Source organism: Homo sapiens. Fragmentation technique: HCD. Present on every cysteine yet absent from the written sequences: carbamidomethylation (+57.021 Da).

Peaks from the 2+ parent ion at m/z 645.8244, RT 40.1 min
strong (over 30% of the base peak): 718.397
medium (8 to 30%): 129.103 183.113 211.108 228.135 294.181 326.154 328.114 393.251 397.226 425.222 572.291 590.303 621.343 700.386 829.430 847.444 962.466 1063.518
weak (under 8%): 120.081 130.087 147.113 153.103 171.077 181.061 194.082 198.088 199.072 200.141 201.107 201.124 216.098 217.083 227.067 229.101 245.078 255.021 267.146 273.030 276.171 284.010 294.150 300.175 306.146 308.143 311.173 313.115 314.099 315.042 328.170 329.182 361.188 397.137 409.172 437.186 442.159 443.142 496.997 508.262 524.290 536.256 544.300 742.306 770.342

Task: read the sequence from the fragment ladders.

The 2+ precursor at m/z 645.8244 corresponds to a neutral mass of 1289.634 Da.

y series, read from the C-terminus, beginning at water plus a proton (19.018):
y1 147.113: +128.095 = K
y2 294.181: +147.068 = F
y3 393.251: +99.070 = V
y4 524.290: +131.039 = M
y5 621.343: +97.053 = P
y6 718.397: +97.054 = P
y7 847.444: +129.047 = E
y8 962.466: +115.022 = D
y9 1063.518: +101.052 = T
Subtract the last y ion from the whole peptide (MH+): 227.12 = a gap that could be A + R, or L/I + N, or Q + V

b ions: N-terminus first, starting mass one proton (1.007):
b2 228.135: +227.128 = a gap that could be A + R, or L/I + N, or Q + V
b3 329.182: +101.047 = T

Putting the steps together: [227.128 Da]TDEPPMVFK. This is not a full sequence.

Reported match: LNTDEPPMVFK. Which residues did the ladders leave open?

227.128: LN, 227.127 by calculation
Calculated mass 1289.633 Da; observed 1289.634 Da.

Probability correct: 99%
Labelled peaks:
147.113 → y_1
294.181 → y_2
393.251 → y_3
524.290 → y_4
621.343 → y_5
311.173 → y_5++
718.397 → y_6
847.444 → y_7
962.466 → y_8
1063.518 → y_9
228.135 → b_2
329.182 → b_3
129.103 → y_1-H2O
130.087 → y_1-NH3
276.171 → y_2-H2O
829.430 → y_7-H2O
211.108 → b_2-NH3
200.141 → a_2
198.088 → NT-H2O internal
199.072 → TD-H2O internal
201.107 → PM-CO internal
216.098 → NT internal
217.083 → TD internal
227.067 → DE-H2O internal
229.101 → PM internal
245.078 → DE internal
326.154 → PPM internal
328.170 → PMV internal
425.222 → PPMV internal
572.291 → PPMVF internal
120.081 → immonium F